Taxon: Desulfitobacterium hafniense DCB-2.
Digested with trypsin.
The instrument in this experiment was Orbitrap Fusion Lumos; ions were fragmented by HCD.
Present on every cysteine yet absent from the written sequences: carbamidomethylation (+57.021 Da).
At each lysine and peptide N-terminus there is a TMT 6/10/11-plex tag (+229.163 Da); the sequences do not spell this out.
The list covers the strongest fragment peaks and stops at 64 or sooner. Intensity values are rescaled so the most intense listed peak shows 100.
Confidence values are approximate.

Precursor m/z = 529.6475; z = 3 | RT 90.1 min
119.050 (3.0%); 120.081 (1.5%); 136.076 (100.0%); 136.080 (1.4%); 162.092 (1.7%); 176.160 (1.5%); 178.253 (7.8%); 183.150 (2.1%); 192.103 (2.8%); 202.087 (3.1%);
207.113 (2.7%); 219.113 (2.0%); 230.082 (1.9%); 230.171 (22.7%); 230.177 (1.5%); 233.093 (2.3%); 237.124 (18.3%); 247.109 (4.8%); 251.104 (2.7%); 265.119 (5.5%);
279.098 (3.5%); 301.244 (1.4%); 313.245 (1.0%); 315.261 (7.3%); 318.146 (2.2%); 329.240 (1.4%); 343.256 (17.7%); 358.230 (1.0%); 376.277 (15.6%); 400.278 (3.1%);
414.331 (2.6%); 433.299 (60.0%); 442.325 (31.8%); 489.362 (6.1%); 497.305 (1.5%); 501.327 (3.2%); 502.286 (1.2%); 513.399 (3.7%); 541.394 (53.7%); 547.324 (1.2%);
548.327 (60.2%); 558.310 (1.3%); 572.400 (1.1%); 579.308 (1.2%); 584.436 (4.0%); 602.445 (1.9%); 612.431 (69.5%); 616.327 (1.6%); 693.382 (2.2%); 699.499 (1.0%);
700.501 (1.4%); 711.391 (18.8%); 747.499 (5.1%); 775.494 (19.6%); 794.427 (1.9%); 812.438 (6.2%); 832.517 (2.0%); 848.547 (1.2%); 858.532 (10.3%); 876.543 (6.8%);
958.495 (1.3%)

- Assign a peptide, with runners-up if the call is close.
  IVVAYTYDGK
Confidence: 0.99

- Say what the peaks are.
  136.076 → imm. Y
230.171 → intact tag
237.124 → internal YT-CO
247.109 → internal YT-H2O
251.104 → internal YD-CO
265.119 → internal YT
279.098 → internal YD
315.261 → a1
343.256 → b1
376.277 → y1
414.331 → a2
433.299 → y2
442.325 → b2
513.399 → a3
541.394 → b3
548.327 → y3
584.436 → a4
612.431 → b4
693.382 → y4-H2O
711.391 → y4
747.499 → a5
775.494 → b5
794.427 → y5-H2O
812.438 → y5
848.547 → a6
858.532 → b6-H2O
876.543 → b6

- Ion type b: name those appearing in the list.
  b1, b2, b3, b4, b5 and b6.

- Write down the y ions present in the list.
  y1, y2, y3, y4 and y5.